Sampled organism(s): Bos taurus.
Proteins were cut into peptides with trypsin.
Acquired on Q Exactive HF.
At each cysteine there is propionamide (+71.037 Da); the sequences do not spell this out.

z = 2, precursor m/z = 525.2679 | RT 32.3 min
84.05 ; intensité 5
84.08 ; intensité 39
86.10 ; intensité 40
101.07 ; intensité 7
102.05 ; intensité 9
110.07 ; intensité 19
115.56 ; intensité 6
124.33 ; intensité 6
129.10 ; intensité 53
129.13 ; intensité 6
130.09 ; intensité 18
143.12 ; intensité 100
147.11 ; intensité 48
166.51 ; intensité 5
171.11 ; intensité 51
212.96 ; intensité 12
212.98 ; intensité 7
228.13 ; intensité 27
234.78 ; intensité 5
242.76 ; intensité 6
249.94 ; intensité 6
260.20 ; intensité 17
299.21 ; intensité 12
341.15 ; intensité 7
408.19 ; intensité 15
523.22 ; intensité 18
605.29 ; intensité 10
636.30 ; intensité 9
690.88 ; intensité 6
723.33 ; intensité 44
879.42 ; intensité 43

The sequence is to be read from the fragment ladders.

Precursor m/z = 525.2679, charge = 2+, neutral mass = 1048.521 Da.

y series, read from the C-terminus, beginning at water plus a proton (19.018):
y1 147.11: +128.09 = K
y3 408.19: +261.08 = possibly C(+71.04) + S, or M(+15.99) + N (order not shown)
y4 523.22: +115.03 = D
y5 636.30: +113.08 = L/I
y6 723.33: +87.03 = S
y? 879.42: +156.09 = possibly R, or G + V (order not shown)
Step from the final y ion to the whole peptide (MH+): 170.11 = possibly A + V, or G + L/I (order not shown)

The b series goes from the N-terminus, and its starting value is a proton (1.007):
b2 171.11: +170.10 = possibly A + V, or G + L/I (order not shown)
b3 228.13: +57.02 = G

b 228.13 plus y 723.33 differs from the neutral mass plus two protons by 99.08 = V

Putting the steps together: (170.10 Da)GVSLD(261.08 Da)K. This is not a full sequence. L = Leu or Ile.

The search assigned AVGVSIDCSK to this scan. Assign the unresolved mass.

170.10: AV, 170.106 by calculation
261.08: C[Propionamide]S, 261.078 by calculation
The whole peptide comes to 1048.522 Da, against 1048.521 measured.

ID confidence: 99%
Explained peaks:
immonium K-NH3 84.08
immonium L/I 86.10
y1-H2O 129.10
y1-NH3 130.09
a2 143.12
y1 147.11
b2 171.11
b3 228.13
y3 408.19
y4 523.22
y5 636.30
y6 723.33
y8 879.42